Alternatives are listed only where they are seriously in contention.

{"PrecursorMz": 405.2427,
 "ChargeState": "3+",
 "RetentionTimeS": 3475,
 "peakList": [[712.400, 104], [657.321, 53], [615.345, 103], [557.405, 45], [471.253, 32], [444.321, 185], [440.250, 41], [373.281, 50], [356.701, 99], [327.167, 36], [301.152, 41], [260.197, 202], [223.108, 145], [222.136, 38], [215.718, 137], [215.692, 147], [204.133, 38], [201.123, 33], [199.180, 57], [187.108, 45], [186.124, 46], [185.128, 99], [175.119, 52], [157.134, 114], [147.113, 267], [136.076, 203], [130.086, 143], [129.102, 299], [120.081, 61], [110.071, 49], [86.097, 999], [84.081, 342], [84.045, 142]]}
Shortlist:
* GKN(+0.98)VADAIAILK, 0.95
Modifications: deamidation on N3
Chemical formula: C54H96N14O17
Error: -1.2 ppm
Share of listed intensity explained: 66%
Bond coverage: 8 of 11
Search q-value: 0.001
Source protein: Large ribosomal subunit protein uL22 (rplV, Q8DS19)
Location: 30-41
Organism: Streptococcus mutans
Neutral mass: 1212.706 Da
Labelled peaks: y(1) +K at 147.113, y(2) +L at 260.197, y(3) +I at 373.281, y(4) +A at 444.321, y(5) +I at 557.405, b(2) +GK at 186.124, b(3) +N(+0.98) at 301.152, b(5) +VA at 471.253, b(7) +DA at 657.321, y(1)-H2O at 129.102, y(1)-NH3 at 130.086, AI-CO internal at 157.134, AI internal at 185.128, imm(K-NH3) at 84.081, imm(L/I) at 86.097

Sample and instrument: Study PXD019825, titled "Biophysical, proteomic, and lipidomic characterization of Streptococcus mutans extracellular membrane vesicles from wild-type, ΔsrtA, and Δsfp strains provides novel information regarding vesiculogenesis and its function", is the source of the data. Sample from Streptococcus mutans serotype C. The sample: material: cytoplasmic membrane; medium: Terleckyj defined medium; genotype: srtA deletion. Protease for the digest: trypsin. Mass spectrometer: Q Exactive HF.